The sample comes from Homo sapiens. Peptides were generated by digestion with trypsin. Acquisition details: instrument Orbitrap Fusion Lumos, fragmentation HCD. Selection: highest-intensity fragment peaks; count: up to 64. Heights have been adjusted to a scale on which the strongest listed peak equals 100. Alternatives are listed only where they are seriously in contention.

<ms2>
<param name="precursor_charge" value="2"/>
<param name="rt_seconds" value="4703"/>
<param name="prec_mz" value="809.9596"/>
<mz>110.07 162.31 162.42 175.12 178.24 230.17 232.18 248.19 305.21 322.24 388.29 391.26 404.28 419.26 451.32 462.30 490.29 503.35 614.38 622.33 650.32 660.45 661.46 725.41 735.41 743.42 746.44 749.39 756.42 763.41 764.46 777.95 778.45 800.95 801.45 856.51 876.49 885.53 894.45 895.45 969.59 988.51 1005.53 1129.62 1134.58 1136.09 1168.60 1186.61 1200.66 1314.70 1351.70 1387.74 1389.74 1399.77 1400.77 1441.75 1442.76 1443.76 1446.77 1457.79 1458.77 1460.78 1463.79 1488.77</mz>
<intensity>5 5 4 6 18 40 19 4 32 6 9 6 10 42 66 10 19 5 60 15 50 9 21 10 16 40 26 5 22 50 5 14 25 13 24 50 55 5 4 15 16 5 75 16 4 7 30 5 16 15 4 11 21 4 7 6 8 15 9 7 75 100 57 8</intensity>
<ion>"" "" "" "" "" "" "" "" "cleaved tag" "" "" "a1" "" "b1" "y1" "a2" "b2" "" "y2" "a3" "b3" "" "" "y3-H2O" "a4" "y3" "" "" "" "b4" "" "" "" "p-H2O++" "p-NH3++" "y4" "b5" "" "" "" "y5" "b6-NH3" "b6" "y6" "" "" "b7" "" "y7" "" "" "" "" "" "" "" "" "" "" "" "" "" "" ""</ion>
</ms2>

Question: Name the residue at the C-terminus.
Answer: Lysine (K)

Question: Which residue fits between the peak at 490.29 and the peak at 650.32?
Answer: The peaks are 160.03 apart, matching cysteine (C) with carbamidomethylation with residue mass 160.03.

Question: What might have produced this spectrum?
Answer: [+304.2071]-NAC[+57.0215]ILEYK[+304.2071] [near certain, 99%]